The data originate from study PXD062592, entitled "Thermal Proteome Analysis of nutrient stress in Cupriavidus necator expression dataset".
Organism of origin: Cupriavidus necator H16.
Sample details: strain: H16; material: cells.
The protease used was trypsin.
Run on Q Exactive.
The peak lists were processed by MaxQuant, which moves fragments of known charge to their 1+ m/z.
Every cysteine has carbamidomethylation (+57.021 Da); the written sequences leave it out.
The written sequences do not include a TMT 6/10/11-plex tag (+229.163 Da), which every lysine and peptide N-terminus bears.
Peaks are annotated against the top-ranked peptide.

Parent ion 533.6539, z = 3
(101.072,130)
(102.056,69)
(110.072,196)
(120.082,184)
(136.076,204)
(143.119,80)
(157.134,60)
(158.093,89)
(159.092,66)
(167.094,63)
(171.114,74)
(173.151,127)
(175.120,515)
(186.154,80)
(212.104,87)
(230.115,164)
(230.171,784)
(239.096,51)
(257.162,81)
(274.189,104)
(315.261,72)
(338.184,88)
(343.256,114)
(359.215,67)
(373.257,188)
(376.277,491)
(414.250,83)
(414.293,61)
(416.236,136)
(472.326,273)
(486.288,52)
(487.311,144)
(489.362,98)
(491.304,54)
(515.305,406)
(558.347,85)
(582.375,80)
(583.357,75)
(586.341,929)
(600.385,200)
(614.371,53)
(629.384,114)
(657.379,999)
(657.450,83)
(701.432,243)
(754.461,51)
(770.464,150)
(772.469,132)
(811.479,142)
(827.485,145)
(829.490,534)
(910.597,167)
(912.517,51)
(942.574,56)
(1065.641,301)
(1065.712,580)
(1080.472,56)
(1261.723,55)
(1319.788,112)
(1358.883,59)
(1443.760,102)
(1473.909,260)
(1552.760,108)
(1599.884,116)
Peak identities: 175.120 y1 +R | 274.189 y2 +V | 373.257 y3 +V | 472.326 y4 +V | 600.385 y5 +Q | 701.432 y6 +T | 772.469 y7 +A | 829.490 y8 +G | 942.574 y9 +L | 414.250 y13^3+ | 359.215 b1 +E | 416.236 b2 +G | 515.305 b3 +V | 586.341 b4 +A | 657.379 b5 +A | 770.464 b6 +L | 827.485 b7 +G | 158.093 y1-NH3 | 257.162 y2-NH3 | 583.357 y5-NH3 | 754.461 y7-H2O | 811.479 y8-H2O | 487.311 a3 | 558.347 a4 | 629.384 a5 | 143.119 int. VA-CO | 171.114 int. VA | 212.104 int. TQ-H2O | 230.115 int. TQ | 101.072 immonium Q | 102.056 immonium E | 230.171 whole tag
Interpretation: EGVAALGATQVVVR [0.99]
PTMs: only the fixed ones
Elemental formula: C67[13C]4H124N19[15N]O21
Precursor error: +2.8 ppm
Cleavages seen: 13 of 13
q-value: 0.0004
Protein match: Negative regulator of sigma24 activity (rseB, Q0K8M7)
Protein positions: 312-325
Observed mass: 1597.940 Da
Residues the ladder does not order: none